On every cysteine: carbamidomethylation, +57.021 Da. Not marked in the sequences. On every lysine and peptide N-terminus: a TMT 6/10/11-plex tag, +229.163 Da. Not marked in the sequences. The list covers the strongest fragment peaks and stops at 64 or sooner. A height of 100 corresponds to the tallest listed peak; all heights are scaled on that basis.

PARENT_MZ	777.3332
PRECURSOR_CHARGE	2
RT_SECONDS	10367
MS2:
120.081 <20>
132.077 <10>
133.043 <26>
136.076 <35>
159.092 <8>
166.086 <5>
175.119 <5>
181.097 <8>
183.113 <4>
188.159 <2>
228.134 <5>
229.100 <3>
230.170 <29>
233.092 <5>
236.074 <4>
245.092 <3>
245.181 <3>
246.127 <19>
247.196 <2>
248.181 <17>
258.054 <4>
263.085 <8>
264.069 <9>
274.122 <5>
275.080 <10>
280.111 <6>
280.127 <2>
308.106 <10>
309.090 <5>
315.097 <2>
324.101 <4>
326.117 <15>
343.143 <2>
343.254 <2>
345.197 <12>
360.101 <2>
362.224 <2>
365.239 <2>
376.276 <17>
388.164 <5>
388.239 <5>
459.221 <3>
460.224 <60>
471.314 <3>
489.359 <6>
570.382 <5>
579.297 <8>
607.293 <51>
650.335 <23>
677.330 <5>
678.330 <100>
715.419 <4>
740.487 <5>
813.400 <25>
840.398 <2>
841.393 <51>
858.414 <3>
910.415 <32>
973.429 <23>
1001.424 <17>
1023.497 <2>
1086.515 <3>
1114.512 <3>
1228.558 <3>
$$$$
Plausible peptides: {"DDFAYCLNCF": "99%"}
Chemical formula: C66[13C]4H97N14[15N]O21S2; Precursor mass error: -0.7 ppm; Cleavages seen: 9 of 9; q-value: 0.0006; Protein match: Four and a half LIM domains protein 2 (FHL2, Q14192); Location: 204-213; Observed mass: 1552.652 Da; Stretches of unproven order: none
Peak annotations: 166.086 y1+; 326.117 y2+; 345.197 b1+; 460.224 b2+; 607.293 b3+; 678.330 b4+; 841.393 b5+; 1001.424 b6+; 1114.512 b7+; 1228.558 b8+; 308.106 y2-H2O+; 579.297 a3+; 650.335 a4+; 813.400 a5+; 973.429 a6+; 1086.515 a7+; 228.134 internal LN; 246.127 internal CL-CO; 274.122 internal CL; 275.080 internal NC; 324.101 internal YC; 388.164 internal CLN; 120.081 imm. F; 133.043 imm. C(cam); 136.076 imm. Y; 230.170 whole tag

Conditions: Sample: Homo sapiens. The sample: material: lung tissue; clinical group: never-smoker lung adenocarcinoma without EGFR or ALK alteration; extract: tryptic peptides, high-pH reversed-phase fraction, global proteome; fraction: 4. Digestion of the proteins employed trypsin. Instrument: Q Exactive; fragmentation: HCD.